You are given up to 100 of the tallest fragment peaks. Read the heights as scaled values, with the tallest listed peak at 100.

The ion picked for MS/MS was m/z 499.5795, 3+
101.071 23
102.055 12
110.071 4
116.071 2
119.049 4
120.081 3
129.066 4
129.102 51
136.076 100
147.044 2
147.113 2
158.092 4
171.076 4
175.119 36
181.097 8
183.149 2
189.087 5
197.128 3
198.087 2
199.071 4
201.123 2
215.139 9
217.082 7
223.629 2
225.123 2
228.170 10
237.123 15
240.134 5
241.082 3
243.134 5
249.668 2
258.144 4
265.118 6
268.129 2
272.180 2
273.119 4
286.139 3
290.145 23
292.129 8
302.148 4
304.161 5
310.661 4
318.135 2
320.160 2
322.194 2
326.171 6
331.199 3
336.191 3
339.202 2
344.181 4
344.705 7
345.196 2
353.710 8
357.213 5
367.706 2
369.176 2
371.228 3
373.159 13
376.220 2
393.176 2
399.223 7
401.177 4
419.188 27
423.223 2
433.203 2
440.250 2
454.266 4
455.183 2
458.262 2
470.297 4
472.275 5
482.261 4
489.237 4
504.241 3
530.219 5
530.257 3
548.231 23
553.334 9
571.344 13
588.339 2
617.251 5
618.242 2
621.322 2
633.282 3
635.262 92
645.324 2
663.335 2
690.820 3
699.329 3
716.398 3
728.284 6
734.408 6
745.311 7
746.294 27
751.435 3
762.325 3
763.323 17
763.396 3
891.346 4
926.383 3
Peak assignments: {"175.119": "y1", "290.145": "y2", "419.188": "y3", "548.231": "y4", "635.262": "y5", "318.135": "y5 2+", "763.323": "y6", "926.383": "y7", "699.329": "y11 2+", "228.170": "b2", "357.213": "b3", "470.297": "b4", "571.344": "b5", "734.408": "b6", "367.706": "b6 2+", "158.092": "y1-NH3", "273.119": "y2-NH3", "401.177": "y3-H2O", "530.219": "y4-H2O", "617.251": "y5-H2O", "618.242": "y5-NH3", "745.311": "y6-H2O", "746.294": "y6-NH3", "373.159": "y6-H2O 2+", "455.183": "y7-NH3 2+", "690.820": "y11-NH3 2+", "339.202": "b3-H2O", "553.334": "b5-H2O", "716.398": "b6-H2O", "423.223": "b7-NH3 2+", "189.087": "int. SE-CO", "197.128": "int. LT-H2O", "199.071": "int. SE-H2O", "215.139": "int. LT", "217.082": "int. SE", "225.123": "int. EL-H2O", "237.123": "int. TY-CO", "240.134": "int. KE-H2O", "243.134": "int. EL", "258.144": "int. KE", "265.118": "int. TY", "292.129": "int. YQ", "326.171": "int. ELT-H2O", "344.181": "int. ELT", "371.228": "int. KEL", "393.176": "int. TYQ", "472.275": "int. KELT", "101.071": "imm(Q)", "102.055": "imm(E)", "136.076": "imm(Y)"}
Proposed peptides:
  VKELTYQSEEDR, probability 0.99
Modifications: none | Mass error: +0.8 ppm | Bond coverage: 11 of 11 | Protein match: Myosin-3 (MYH3, P11055) | Location: 1848-1859 | Species: Homo sapiens | Observed mass: 1495.717 Da | Order not fixed by the main ion series: none

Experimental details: Species: Homo sapiens. Proteolysis was carried out with trypsin. Frag. method: HCD.